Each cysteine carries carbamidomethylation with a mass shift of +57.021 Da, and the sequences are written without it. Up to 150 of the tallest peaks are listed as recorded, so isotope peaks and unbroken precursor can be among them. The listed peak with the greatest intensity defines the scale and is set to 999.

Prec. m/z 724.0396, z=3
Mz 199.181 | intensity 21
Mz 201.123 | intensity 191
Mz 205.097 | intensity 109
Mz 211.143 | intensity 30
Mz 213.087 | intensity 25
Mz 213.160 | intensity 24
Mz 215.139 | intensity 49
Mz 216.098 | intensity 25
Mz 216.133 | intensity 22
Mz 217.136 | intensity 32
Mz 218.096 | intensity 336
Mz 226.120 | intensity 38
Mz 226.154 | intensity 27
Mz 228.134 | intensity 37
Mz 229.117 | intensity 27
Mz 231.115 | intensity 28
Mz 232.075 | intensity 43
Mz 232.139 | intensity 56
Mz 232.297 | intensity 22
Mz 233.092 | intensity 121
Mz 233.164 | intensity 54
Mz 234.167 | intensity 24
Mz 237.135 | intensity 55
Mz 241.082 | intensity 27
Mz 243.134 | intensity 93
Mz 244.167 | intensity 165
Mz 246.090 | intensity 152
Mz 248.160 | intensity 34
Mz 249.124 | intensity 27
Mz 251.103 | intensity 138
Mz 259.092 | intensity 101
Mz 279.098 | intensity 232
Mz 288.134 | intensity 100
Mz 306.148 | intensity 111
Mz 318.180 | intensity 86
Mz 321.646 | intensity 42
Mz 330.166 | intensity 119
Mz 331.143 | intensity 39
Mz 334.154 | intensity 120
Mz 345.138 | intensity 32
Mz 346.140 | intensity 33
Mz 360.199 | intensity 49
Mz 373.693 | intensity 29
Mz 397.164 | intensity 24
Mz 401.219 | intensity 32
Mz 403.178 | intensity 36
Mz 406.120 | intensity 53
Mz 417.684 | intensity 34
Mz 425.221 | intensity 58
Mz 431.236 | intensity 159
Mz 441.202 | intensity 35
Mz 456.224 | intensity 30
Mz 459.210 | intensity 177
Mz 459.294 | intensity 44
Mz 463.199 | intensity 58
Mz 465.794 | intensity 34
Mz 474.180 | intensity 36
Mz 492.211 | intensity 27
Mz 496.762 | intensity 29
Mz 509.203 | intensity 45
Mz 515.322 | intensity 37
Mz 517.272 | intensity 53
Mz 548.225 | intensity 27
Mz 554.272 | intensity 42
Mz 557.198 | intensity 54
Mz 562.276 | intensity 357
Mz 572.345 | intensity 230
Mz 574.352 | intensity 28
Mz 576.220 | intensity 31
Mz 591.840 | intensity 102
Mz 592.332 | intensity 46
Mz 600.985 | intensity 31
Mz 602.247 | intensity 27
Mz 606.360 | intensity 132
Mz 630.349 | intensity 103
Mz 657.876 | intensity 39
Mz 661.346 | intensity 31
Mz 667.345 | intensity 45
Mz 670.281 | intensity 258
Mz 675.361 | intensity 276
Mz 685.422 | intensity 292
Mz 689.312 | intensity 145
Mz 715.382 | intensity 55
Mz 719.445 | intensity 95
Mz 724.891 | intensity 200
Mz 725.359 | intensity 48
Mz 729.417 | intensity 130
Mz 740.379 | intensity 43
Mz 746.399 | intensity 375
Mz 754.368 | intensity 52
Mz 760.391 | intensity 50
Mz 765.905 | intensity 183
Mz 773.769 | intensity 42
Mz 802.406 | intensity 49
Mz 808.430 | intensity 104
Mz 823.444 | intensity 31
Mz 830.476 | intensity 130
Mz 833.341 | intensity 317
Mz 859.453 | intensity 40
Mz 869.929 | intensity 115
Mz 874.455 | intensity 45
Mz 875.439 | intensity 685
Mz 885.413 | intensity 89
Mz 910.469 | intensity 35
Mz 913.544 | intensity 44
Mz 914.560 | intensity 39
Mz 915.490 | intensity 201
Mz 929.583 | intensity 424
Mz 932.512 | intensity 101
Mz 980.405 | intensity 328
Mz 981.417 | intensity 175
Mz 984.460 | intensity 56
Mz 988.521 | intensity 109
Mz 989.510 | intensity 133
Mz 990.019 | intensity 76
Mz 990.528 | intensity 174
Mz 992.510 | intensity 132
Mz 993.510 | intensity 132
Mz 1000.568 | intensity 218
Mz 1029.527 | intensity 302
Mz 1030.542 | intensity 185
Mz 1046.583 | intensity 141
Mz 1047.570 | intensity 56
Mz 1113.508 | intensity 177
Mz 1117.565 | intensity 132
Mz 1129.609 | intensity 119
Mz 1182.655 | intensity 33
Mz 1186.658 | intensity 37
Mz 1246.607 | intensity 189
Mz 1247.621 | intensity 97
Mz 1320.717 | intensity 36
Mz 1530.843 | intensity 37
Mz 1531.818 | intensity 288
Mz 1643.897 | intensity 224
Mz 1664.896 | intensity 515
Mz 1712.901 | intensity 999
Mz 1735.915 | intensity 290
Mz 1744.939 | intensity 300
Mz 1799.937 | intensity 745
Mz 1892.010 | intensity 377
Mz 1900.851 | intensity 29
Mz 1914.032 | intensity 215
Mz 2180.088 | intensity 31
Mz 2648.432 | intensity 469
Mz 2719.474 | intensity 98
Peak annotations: 226.15 y2-H2O | 244.17 y2 | 251.10 a2 | 279.10 b2 | 459.29 y4 | 509.20 b4-H2O | 606.36 y5 | 657.88 y11 2+ | 715.38 y12 2+ | 719.45 y6 | 765.91 y13 2+ | 929.58 y8 | 1530.84 y13 | 1643.90 y14 | 1744.94 y15 | 1892.01 y16
Matches: {"YDFTITDQEQPLLFSKPK": 0.99}
Elemental formula: C101H152N22O31 | Mass error: -1.1 ppm | Bonds covered: 11 of 17 | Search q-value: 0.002 | Cleavage: one end was not made by the enzyme | Order taken from the database: Y1-D2, Q8-Q10, P11-L12, S15-K16, P17-K18

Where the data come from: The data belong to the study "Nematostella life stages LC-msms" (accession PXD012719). Sample species: Nematostella vectensis. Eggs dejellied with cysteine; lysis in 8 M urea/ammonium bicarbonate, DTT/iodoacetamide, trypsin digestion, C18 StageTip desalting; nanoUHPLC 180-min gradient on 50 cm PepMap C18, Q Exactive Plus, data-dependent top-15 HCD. Digestion protease: trypsin. Where isotope peaks gave a fragment's charge, it was converted to its singly charged m/z.